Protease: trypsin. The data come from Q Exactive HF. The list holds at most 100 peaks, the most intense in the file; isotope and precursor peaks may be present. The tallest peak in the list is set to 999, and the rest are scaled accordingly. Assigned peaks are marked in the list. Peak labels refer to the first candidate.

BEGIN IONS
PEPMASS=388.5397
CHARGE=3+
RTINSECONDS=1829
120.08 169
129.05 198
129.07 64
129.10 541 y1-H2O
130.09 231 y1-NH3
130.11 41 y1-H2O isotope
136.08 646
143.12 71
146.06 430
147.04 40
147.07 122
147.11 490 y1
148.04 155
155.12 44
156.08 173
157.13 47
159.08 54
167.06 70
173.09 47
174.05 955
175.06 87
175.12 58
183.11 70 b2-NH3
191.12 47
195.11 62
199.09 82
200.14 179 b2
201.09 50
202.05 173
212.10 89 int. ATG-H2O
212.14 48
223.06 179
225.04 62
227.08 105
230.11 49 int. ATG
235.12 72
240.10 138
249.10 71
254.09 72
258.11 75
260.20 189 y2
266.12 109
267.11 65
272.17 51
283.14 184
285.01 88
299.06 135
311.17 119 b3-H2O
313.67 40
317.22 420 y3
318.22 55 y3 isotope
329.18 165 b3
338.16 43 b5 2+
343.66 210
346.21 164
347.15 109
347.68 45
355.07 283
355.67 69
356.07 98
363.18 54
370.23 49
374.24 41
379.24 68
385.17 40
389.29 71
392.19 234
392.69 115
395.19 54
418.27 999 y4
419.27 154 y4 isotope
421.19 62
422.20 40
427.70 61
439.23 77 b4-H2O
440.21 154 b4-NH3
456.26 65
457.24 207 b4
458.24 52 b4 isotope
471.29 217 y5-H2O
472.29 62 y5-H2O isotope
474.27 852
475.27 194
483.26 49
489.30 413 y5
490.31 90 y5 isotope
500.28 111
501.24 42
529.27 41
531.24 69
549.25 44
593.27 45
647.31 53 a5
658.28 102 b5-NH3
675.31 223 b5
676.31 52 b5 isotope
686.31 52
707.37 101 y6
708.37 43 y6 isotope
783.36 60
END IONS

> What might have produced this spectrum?
- KAEQW[+31.9898]ATGLK 90%

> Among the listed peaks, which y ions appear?
y1, y2, y3, y4, y5 and y6.

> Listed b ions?
b2, b3, b4 and b5.

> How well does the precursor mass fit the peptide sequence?
The m/z calculates to 388.5400, so the error is -0.8 ppm.